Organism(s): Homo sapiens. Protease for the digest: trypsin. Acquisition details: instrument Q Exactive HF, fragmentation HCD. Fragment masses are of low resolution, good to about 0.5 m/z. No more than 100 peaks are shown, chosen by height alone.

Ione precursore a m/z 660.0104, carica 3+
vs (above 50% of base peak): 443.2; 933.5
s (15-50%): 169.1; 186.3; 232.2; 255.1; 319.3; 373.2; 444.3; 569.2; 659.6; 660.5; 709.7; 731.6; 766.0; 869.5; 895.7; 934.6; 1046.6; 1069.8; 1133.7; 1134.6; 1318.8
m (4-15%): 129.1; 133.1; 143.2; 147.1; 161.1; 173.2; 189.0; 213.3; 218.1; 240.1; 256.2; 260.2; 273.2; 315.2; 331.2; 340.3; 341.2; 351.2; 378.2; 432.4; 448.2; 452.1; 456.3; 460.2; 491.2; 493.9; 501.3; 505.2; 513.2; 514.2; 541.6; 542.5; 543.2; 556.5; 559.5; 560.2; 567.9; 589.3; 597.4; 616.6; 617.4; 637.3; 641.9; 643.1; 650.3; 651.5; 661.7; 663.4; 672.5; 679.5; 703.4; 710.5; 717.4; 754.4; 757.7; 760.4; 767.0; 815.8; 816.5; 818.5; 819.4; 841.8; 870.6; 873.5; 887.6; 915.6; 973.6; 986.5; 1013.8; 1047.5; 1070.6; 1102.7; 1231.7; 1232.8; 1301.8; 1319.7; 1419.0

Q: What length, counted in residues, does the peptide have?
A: Residues: 18.

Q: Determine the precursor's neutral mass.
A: Computed: 1977.009 Da. Method: (m/z − 1.00728) × 3.

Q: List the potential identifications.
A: STC(cam)VLVSEENKDAIITAK [0.99]

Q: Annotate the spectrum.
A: y1-H2O 129.1, y1 147.1, a2 161.1, b2 189.0, y2 218.1, y3 319.3, b3-H2O 331.2, y4 432.4, b4 448.2, b10 2+ 560.2, y16 3+ 597.4, y6 or y11 2+ 616.6, y13 2+ 709.7, b13 2+ 717.4, y7 731.6, y14 2+ 766.0, y15 2+ 815.8, y16 2+ 895.7, y9 973.6, y10 1102.7, y11 1231.7, y12 1318.8, y12 iso1 1319.7